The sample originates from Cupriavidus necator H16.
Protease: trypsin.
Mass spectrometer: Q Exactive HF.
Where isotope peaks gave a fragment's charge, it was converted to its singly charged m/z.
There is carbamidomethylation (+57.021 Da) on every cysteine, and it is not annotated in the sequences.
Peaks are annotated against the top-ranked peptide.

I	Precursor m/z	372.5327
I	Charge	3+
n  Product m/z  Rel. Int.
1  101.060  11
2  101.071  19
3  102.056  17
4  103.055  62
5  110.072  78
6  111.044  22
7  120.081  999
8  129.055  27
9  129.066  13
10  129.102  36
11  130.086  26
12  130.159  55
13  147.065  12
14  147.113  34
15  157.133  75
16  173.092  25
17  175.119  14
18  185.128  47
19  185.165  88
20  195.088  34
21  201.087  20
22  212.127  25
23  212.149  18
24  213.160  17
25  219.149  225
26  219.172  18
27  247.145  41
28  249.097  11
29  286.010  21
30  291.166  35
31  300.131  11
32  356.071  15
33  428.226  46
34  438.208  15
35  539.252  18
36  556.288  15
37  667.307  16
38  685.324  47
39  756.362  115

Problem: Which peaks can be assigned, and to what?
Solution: imm F (120.081), a2+ (219.149), y7+ (756.362), int(VI-CO) (185.165), imm H (110.072), int(IA-CO) (157.133), int(IA) (185.128), y6+ (685.324), y4+ (428.226), b2+ (247.145), y1-H2O+ (129.102), y3+ (291.166), y1+ (147.113), int(HG) (195.088), y1-NH3+ (130.086), int(AE-CO) (173.092), int(AE) (201.087), imm Q (101.071), y5-NH3+ (539.252), imm E (102.056), int(VI) (213.160), y6-H2O+ (667.307), y5+ (556.288)

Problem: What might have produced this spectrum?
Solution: FVIAEQHGSK - 99%

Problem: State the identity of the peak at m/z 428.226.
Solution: The annotation at m/z 428.226 is y4+, which stands for the last 4 residues (HGSK), charge 1+.

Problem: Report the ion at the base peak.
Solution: mz=120.081; ion=imm F; description=the immonium ion of phenylalanine

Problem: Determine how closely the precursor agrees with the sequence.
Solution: The calculated value is m/z 372.5330, and the resulting error is -0.7 ppm.